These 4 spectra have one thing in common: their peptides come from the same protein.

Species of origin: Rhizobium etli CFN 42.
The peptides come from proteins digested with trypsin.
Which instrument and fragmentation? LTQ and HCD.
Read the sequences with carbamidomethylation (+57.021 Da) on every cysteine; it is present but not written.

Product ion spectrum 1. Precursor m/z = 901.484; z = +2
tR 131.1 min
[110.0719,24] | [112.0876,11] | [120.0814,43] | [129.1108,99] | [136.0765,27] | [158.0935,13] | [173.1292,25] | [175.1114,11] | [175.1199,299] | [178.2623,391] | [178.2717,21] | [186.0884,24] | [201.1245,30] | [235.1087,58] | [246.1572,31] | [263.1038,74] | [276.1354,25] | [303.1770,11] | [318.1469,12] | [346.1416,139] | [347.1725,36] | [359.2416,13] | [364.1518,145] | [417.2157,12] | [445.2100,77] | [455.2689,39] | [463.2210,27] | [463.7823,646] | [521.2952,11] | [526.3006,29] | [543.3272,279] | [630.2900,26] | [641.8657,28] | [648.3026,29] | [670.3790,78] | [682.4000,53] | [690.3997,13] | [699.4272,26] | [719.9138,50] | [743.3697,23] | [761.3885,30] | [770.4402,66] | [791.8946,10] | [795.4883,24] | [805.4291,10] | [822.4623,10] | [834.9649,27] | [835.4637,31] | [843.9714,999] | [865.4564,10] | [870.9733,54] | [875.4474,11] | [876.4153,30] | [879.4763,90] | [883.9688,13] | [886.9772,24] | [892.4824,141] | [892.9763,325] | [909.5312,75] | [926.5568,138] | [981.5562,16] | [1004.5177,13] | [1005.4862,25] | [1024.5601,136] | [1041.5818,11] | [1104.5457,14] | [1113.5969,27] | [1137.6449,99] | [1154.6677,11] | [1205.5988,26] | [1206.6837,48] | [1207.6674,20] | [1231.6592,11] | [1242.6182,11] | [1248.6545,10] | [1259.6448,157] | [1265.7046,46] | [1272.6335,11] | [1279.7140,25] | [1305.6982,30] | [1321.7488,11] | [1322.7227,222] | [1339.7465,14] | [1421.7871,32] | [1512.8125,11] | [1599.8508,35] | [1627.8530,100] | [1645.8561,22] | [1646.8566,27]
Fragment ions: 175.1199 y1+ +R, 246.1572 y2+ +A, 359.2416 y3+ +I, 543.3272 y5+ +PS, 699.4272 y6+ +R, 926.5568 y8+ +NL, 463.7823 y8++, 1041.5818 y9+ +D, 521.2952 y9++, 1154.6677 y10+ +I, 641.8657 y11++ +Q, 1339.7465 y12+ +G, 670.3790 y12++, 719.9138 y13++ +V, 770.4402 y14++ +T, 843.9714 y15++ +F, 263.1038 b2+ +DF, 364.1518 b3+ +T, 463.2210 b4+ +V, 648.3026 b6+ +GQ, 761.3885 b7+ +I, 876.4153 b8+ +D, 1259.6448 b11+ +NLR, 1627.8530 b15+, 158.0935 y1-NH3+, 526.3006 y5-NH3+, 682.4000 y6-NH3+, 795.4883 y7-NH3+, 909.5312 y8-NH3+, 455.2689 y8-NH3++, 1024.5601 y9-NH3+, 1137.6449 y10-NH3+, 1265.7046 y11-NH3+, 1321.7488 y12-H2O+, 1322.7227 y12-NH3+, 1421.7871 y13-NH3+, 834.9649 y15-H2O++, 835.4637 y15-NH3++, 346.1416 b3-H2O+, 445.2100 b4-H2O+, 630.2900 b6-H2O+, 743.3697 b7-H2O+, 1242.6182 b11-NH3+, 805.4291 b15-H2O++, 235.1087 a2+, 1599.8508 a15+, 892.4824 p-H2O++, 892.9763 p-NH3++, 173.1292 internal TV-CO, 186.0884 internal GQ, 201.1245 internal TV, 112.0876 Imm-R-NH3, 120.0814 Imm-F
Best match: DFTVGQIDNLRPSIAR
Match confidence: 0.99

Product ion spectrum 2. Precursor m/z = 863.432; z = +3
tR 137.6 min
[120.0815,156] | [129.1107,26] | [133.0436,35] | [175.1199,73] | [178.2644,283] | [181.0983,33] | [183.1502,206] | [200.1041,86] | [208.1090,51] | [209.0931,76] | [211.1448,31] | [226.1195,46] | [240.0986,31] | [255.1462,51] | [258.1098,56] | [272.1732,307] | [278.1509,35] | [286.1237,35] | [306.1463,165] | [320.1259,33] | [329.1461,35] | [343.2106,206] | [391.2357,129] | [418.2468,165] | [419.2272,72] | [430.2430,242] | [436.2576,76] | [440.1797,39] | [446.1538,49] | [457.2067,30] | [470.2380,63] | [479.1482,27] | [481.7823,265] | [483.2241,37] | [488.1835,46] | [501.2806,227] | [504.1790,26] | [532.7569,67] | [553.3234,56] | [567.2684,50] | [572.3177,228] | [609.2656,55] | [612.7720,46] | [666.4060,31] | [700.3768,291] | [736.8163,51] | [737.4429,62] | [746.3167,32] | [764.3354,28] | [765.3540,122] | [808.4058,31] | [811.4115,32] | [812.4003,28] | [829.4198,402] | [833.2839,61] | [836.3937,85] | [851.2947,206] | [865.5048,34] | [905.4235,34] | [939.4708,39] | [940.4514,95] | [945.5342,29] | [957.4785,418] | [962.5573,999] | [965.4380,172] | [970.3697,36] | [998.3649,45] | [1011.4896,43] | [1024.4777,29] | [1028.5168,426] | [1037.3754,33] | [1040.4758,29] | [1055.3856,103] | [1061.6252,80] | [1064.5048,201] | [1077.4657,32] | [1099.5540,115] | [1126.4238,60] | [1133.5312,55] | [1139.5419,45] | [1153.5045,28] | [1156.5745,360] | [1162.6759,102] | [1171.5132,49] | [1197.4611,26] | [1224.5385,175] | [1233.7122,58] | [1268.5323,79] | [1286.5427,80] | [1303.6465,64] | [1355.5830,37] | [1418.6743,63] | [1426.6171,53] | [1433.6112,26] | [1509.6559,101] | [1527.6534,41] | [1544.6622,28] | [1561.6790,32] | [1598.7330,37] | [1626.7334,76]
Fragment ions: 175.1199 y1+ +R, 553.3234 y5+, 666.4060 y6+ +L, 737.4429 y7+ +A, 865.5048 y8+ +Q, 962.5573 y9+ +P, 481.7823 y9++, 1061.6252 y10+ +V, 1162.6759 y11+ +T, 1233.7122 y12+ +A, 609.2656 b5+, 765.3540 b7+ +GV, 836.3937 b8+ +A, 965.4380 b9+ +E, 483.2241 b9++, 1064.5048 b10+ +V, 532.7569 b10++, 1224.5385 b11+ +C, 612.7720 b11++, 1355.5830 b12+ +M, 1426.6171 b13+ +A, 1527.6534 b14+ +T, 764.3354 b14++, 1626.7334 b15+ +V, 945.5342 y9-NH3+, 1509.6559 b14-H2O+, 1598.7330 a15+, 133.0436 Imm-C(cam)
Best match: [Gln->pyro-Glu]-QREPDGVAEVCMATVPQALHAAVR
Match confidence: 0.99
Another precursor seems to contribute: QPPLPSGMDTM[Oxidation]DFGAAQEQAASAPR/3 at m/z 863.73, with 226.1195 b2+, 272.1732 y2+, 343.2106 y3+, 430.2430 y4+, 436.2576 b4+, 501.2806 y5+, 572.3177 y6+, 700.3768 y7+, 808.4058 b8+, 829.4198 y8+, 957.4785 y9+, 1024.4777 b10+, 1028.5168 y10+, 1099.5540 y11+, 1156.5745 y12+, 1171.5132 b11+, 1286.5427 b12+, 1303.6465 y13+, 1418.6743 y14+, 1433.6112 b13+, 1561.6790 b15+

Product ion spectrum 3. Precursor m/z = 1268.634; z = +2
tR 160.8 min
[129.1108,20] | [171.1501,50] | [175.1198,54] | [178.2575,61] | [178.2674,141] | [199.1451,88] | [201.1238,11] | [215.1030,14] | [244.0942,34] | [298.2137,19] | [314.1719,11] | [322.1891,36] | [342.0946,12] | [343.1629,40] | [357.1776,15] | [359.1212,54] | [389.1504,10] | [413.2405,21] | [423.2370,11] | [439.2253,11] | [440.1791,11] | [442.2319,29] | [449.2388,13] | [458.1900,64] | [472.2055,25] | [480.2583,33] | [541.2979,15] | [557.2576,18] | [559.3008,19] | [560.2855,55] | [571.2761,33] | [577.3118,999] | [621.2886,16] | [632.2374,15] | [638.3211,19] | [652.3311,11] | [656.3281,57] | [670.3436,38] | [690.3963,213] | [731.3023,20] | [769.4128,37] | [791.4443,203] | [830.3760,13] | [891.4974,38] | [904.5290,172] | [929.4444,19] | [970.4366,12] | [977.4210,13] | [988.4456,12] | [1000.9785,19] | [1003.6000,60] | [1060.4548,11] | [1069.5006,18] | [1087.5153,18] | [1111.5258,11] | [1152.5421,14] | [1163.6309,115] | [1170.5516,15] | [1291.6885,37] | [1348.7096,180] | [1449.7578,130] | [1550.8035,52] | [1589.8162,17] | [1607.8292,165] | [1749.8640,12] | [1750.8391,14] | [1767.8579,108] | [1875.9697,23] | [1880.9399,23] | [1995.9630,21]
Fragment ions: 175.1198 y1+ +R, 322.1891 y2+ +F, 423.2370 y3+ +T, 480.2583 y4+ +G, 577.3118 y5+ +P, 690.3963 y6+ +L, 791.4443 y7+ +T, 904.5290 y8+ +L, 1003.6000 y9+ +V, 1163.6309 y10+ +C, 1291.6885 y11+ +Q, 1348.7096 y12+ +G, 1449.7578 y13+ +T, 1550.8035 y14+ +T, 1607.8292 y15+ +G, 1767.8579 y16+ +C, 1880.9399 y17+ +L, 1995.9630 y18+ +D, 199.1451 b2+ +VV, 298.2137 b3+ +V, 413.2405 b4+ +D, 541.2979 b5+ +Q, 656.3281 b6+ +D, 769.4128 b7+ +L, 929.4444 b8+ +C, 1087.5153 b10+ +GT, 559.3008 y5-H2O+, 560.2855 y5-NH3+, 1589.8162 y15-H2O+, 1749.8640 y16-H2O+, 1750.8391 y16-NH3+, 1111.5258 y20-NH3++, 638.3211 b6-H2O+, 1069.5006 b10-H2O+, 1170.5516 b11-H2O+, 171.1501 a2+, 215.1030 internal VD, 244.0942 internal DQ, 314.1719 internal VVD, 343.1629 internal VDQ, 357.1776 internal QDL, 359.1212 internal DQD, 389.1504 internal DLC, 442.2319 internal VVDQ, 458.1900 internal VDQD, 472.2055 internal DQDL
Best match: VVVDQDLCGTTGQCVLTLPGTFR
Match confidence: 0.99

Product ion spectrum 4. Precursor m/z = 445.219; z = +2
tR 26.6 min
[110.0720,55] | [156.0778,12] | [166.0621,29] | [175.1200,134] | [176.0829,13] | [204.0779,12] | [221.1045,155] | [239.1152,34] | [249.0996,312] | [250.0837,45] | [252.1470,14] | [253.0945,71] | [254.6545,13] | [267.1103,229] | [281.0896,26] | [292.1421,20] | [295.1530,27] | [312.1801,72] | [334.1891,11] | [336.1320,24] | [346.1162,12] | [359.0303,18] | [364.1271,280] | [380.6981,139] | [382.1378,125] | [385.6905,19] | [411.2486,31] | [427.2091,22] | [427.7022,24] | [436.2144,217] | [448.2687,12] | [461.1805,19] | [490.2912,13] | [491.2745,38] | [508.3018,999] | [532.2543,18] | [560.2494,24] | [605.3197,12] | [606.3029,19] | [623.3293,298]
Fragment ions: 175.1200 y1+ +R, 312.1801 y2+ +H, 411.2486 y3+ +V, 508.3018 y4+ +P, 254.6545 y4++, 623.3293 y5+ +D, 380.6981 y6++ +H, 267.1103 b2+ +EH, 382.1378 b3+ +D, 295.1530 y2-NH3+, 490.2912 y4-H2O+, 491.2745 y4-NH3+, 605.3197 y5-H2O+, 606.3029 y5-NH3+, 249.0996 b2-H2O+, 364.1271 b3-H2O+, 461.1805 b4-H2O+, 560.2494 b5-H2O+, 239.1152 a2+, 436.2144 p-H2O++, 253.0945 internal HD, 334.1891 internal PVH, 110.0720 Imm-H
Best match: EHDPVHR
Match confidence: 0.99

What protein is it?
Cytochrome P450 monooxygenase protein (RHE_PD00251, Q8KLD8).

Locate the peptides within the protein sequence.
EHDPVHR (35-41), DFTVGQIDNLRPSIAR (112-127), VVVDQDLCGTTGQCVLTLPGTFR (434-456), QREPDGVAEVCMATVPQALHAAVR (457-480).

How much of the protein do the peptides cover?
70 of 533 residues (13%).